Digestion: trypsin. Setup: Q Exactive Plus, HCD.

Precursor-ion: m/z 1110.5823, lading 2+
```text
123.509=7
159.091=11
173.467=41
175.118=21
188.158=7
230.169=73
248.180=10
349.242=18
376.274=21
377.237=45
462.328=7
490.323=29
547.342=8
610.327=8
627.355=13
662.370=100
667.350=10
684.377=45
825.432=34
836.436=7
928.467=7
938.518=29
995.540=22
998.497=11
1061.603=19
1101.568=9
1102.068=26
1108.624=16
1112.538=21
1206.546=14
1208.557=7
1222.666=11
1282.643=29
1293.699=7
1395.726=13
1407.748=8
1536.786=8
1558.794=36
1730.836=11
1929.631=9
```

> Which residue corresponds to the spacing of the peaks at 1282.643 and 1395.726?
gap=113.083; residue=leucine or isoleucine (L/I); residue mass=113.084

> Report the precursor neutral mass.
Result 2219.150 Da; calc: (m/z − 1.00728) × 2.

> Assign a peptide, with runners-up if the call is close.
- [+229.1629]-FLGDYLGINANEGPGAQVR, 99%

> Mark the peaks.
175.118  y1
230.169  cleaved tag
349.242  a1
377.237  b1
462.328  a2
490.323  b2
547.342  b3
610.327  y6-NH3
627.355  y6
662.370  b4
667.350  y7-NH3
684.377  y7
825.432  b5
938.518  b6
995.540  b7
998.497  y10
1101.568  precursor-H2O^2
1102.068  precursor-NH3^2
1108.624  b8
1112.538  y11
1222.666  b9
1282.643  y13
1293.699  b10
1395.726  y14
1407.748  b11
1536.786  b12
1558.794  y15
1730.836  y17

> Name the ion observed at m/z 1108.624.
The peak at m/z 1108.624 is assigned to b8, which represents the first 8 residues (FLGDYLGI), charge 1+.

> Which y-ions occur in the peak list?
y1, y6, y7, y10, y11, y13, y14, y15 and y17.

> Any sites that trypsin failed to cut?
There are none.

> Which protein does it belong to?
Myosin-1 (CTHT_0058670, G0SCX1, Chaetomium thermophilum), residues 785 to 803.